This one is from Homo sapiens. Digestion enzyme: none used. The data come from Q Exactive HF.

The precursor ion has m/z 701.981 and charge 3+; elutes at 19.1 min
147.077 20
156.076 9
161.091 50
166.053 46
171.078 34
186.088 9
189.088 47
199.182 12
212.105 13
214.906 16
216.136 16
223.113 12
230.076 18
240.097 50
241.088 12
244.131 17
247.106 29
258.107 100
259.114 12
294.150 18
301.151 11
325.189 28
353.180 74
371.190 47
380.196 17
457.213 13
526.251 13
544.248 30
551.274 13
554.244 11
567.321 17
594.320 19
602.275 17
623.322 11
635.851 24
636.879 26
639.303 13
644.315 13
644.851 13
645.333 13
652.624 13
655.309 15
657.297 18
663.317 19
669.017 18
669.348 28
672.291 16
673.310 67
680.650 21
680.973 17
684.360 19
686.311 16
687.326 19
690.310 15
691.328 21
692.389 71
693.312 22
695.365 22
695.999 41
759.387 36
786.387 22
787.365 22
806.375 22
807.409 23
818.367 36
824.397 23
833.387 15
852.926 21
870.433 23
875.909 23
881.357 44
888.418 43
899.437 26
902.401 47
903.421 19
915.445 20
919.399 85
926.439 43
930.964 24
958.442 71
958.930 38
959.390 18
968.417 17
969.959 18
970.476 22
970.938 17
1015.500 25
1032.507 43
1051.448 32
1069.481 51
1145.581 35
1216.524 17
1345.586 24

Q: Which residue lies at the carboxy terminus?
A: Methionine (M)

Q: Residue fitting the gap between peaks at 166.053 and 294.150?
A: The distance between the peaks is 128.097, which fits the residue mass of lysine (K), 128.095.

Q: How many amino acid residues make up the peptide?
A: Residue count: 18.

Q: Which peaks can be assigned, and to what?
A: [(166.053, "y1 +M(ox)"), (294.150, "y2 +K"), (457.213, "y3 +Y"), (544.248, "y4 +S"), (759.387, "y6 +SK"), (380.196, "y6(2+)"), (888.418, "y7 +E"), (833.387, "y14(2+)"), (958.442, "y16(2+) +SY"), (189.088, "b2 +ST"), (968.417, "b9"), (1069.481, "b10 +T"), (1216.524, "b11 +F"), (1345.586, "b12 +E"), (969.959, "b17(2+)"), (655.309, "y5-NH3"), (371.190, "y6-H2O(2+)"), (824.397, "y14-H2O(2+)"), (926.439, "y16-CH4SO(2+)"), (171.078, "b2-H2O"), (258.107, "b3-H2O"), (691.328, "b6-H2O"), (1051.448, "b10-H2O"), (161.091, "a2"), (680.650, "precursor-CH4SO(3+)")]

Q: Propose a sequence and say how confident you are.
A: STSYNRGDSTFESKSYKM(ox), probability 0.99

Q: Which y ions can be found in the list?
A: y1, y2, y3, y4, y6, y7, y14 and y16.

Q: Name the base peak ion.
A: m/z 258.107 = b3-H2O; the first 3 residues (STS), charge 1+ after loss of water.

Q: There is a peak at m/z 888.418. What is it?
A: m/z 888.418, ion y7, the last 7 residues (ESKSYKM), charge 1+.

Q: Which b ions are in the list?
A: b2, b9, b10, b11, b12 and b17.